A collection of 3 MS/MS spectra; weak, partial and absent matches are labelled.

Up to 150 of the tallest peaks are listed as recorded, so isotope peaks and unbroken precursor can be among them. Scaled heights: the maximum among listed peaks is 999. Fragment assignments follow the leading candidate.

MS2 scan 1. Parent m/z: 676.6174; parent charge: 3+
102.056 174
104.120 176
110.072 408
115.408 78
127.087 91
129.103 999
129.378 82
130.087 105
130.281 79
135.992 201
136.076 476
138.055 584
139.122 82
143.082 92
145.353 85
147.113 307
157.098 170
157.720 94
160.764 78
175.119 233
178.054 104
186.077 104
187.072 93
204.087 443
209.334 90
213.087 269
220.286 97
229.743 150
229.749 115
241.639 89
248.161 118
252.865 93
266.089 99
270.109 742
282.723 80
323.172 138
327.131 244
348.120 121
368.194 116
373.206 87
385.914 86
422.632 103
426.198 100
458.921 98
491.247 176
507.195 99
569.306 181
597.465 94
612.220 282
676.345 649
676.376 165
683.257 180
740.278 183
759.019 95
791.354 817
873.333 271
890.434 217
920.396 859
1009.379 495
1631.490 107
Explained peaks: no ion series assigned
Peptide call: not identified
Precursor neutral mass: 2026.830 Da

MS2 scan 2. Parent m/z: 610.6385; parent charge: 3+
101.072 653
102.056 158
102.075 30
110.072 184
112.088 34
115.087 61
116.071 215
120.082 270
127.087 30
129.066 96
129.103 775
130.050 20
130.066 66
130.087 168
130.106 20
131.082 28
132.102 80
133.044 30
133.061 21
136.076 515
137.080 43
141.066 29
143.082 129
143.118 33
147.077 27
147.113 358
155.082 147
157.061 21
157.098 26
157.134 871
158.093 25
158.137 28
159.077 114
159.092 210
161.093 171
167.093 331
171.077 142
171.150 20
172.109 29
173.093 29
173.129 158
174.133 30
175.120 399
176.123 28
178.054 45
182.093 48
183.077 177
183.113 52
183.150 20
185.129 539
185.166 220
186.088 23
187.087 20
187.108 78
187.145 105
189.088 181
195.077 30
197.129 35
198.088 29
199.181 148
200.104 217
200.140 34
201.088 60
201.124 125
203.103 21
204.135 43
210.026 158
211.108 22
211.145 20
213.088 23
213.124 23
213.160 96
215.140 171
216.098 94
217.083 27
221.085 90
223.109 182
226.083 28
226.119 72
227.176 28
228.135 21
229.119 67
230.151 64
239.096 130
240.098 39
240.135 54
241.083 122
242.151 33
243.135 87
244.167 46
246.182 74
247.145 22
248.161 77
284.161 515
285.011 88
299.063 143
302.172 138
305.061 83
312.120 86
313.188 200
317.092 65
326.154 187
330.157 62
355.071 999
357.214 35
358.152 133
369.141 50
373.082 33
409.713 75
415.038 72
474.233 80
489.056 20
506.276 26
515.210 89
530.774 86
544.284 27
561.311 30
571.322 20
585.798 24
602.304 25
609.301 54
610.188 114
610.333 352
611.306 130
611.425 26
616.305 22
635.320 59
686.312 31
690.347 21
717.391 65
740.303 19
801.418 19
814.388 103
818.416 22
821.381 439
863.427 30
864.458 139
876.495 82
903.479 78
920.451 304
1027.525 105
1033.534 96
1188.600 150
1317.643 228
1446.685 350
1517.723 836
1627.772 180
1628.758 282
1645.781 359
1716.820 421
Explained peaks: 157.134 a(2), 1517.723 y(12), 101.072 immonium Q, 185.129 b(2), 1716.820 y(14), 175.120 y(1), 1645.781 y(13), 1446.685 y(11), 1628.758 y(13)-NH3, 1317.643 y(10), 313.188 b(3), 1627.772 y(13)-H2O, 102.056 immonium E, 1188.600 y(9), 814.388 y(13)-H2O 2+, 530.774 y(8) 2+, 474.233 y(7) 2+, 409.713 y(6) 2+, 112.088 immonium R-NH3, 102.075 immonium Q M+1, 561.311 y(4), 176.123 y(1) M+1, 158.137 a(2) M+1, 544.284 y(4)-NH3, 158.093 y(1)-NH3, 585.798 y(9)-H2O 2+, 818.416 y(6)
Peptide call: LAQAEEQLEQESR[Methyl]ER
Confidence: about even
Close rivals: LAQAEEQLEQESRE[Methyl]R, less likely
The doubt is over which residue is modified.
Protein's organism: Mus musculus; Precursor neutral mass: 1828.894 Da

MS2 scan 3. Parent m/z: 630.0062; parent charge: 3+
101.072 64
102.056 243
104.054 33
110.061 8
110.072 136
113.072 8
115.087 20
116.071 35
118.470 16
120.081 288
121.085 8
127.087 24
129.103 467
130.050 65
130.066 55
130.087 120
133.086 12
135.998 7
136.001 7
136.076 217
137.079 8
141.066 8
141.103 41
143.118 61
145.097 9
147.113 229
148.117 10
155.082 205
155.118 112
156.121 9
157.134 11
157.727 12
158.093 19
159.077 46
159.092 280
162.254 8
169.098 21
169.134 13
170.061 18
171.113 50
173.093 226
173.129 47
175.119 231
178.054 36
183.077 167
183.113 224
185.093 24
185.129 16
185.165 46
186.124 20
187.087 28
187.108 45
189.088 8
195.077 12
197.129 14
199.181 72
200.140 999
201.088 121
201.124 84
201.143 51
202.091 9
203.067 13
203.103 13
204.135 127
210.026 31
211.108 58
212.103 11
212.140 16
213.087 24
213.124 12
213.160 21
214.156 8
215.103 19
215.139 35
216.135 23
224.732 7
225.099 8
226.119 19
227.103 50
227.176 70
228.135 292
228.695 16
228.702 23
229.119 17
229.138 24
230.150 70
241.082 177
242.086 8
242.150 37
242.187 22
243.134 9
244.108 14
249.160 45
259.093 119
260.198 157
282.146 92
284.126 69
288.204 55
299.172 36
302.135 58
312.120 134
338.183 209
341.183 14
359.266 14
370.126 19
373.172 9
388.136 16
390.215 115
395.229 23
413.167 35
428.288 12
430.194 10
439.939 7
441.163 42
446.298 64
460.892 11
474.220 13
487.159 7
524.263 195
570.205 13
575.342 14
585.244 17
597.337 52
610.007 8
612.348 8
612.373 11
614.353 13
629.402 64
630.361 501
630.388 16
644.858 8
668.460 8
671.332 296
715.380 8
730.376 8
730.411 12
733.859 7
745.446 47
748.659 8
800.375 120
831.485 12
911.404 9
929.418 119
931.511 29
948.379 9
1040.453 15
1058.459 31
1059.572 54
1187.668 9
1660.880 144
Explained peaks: 200.140 a(2), 129.103 y(1)-H2O, 228.135 b(2), 102.056 immonium E, 147.113 y(1), 260.198 y(2), 1660.880 y(15), 130.087 y(1)-NH3, 284.126 int(SDV-H2O), 446.298 y(4), 101.072 immonium Q, 211.108 b(2)-NH3, 302.135 int(SDV), 1059.572 y(9), 201.143 a(2) M+1, 745.446 y(7), 215.139 y(4)-NH3 2+, 413.167 b(4)-NH3, 931.511 y(8), 242.187 y(2)-H2O, 575.342 y(5), 359.266 y(3), 428.288 y(4)-H2O, 430.194 b(4), 148.117 y(1) M+1, 373.172 int(SDVA), 1187.668 y(10), 644.858 y(11) 2+
Peptide call: NLSDVATKQE[Carbamidomethyl]GLESVLK
Confidence: about even
Close rivals: NLSDVATKQEGLE[Carbamidomethyl]SVLK, less likely
The doubt is over which residue is modified.
Precursor neutral mass: 1886.997 Da

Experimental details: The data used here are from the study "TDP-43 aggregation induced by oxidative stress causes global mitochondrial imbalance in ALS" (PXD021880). The sample was sourced from Mus musculus. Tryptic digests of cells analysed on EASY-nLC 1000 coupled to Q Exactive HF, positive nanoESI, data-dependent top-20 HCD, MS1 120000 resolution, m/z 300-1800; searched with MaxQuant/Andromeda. For digestion, trypsin was used. The instrument was Q Exactive HF. Multiply charged fragments may be listed at their singly charged m/z, since the data were charge-deconvoluted.